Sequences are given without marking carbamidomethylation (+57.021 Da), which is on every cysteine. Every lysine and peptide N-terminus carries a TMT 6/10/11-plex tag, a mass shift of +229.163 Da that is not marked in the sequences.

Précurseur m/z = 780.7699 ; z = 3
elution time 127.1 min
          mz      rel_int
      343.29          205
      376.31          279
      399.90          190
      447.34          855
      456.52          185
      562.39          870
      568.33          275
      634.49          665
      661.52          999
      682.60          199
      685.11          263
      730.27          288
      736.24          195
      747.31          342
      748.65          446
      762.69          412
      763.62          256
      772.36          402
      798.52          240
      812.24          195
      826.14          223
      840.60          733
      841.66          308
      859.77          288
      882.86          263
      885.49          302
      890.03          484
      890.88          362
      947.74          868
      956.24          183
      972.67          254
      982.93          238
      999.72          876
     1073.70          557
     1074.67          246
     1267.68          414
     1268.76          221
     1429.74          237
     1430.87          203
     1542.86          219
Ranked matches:
1. LPQFGISTPGSDLHVN[Deamidated]AK, probability 0.99
Mods: deamidation on N16; Precursor mass error: -0.5 ppm; Share of listed intensity explained: 74%; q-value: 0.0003; Protein's organism: Homo sapiens
Explained peaks:
343.29 b1
376.31 y1
399.90 y5^2
447.34 y2
456.52 y6^2
562.39 y3
568.33 b3
634.49 y10^2
661.52 y4
685.11 y11^2
772.36 b5 or b13^2
798.52 y5
840.60 b14^2
885.49 b6
890.03 b15^2
947.74 b16^2
972.67 b7
982.93 b17^2
999.72 y17^2
1073.70 b8
1074.67 b8+i
1267.68 y10
1268.76 y10+i
1429.74 b12
1430.87 b12+i
1542.86 b13

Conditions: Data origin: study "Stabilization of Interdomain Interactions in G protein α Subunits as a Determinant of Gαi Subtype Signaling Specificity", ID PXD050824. Species of origin: Homo sapiens. The protein sample was treated with trypsin for digestion. Spectra were acquired by CID fragmentation; the instrument was Orbitrap Fusion. Fragment tolerance: 0.5 m/z.